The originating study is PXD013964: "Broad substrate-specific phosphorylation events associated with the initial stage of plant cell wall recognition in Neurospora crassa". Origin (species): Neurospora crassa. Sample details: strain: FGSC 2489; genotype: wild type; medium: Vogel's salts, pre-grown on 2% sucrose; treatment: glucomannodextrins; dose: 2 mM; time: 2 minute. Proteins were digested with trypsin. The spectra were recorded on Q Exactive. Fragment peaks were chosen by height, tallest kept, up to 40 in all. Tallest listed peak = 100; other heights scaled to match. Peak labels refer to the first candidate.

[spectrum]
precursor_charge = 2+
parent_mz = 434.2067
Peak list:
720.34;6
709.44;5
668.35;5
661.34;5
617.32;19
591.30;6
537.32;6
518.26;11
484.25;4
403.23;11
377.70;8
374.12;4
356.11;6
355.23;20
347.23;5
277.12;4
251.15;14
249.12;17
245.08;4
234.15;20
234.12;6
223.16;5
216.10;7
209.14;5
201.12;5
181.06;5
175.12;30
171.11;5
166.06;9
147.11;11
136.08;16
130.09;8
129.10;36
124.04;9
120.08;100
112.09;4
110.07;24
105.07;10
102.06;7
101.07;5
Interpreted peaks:
147.11 y1 +K
234.15 y2 +S
347.23 y3 +I
591.30 y5 +ED
720.34 y6 +E
277.12 b2 +FE
129.10 y1-H2O
130.09 y1-NH3
249.12 a2
356.11 int(EED-H2O)
374.12 int(EED)
102.06 immonium E
120.08 immonium F
Assignment: FEEDISK, 99%
PTMs: none
Monoisotopic mass: 866.4022 Da
Explained intensity: 47%
Cleavages seen: 5 of 6
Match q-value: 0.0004
Organism: Neurospora crassa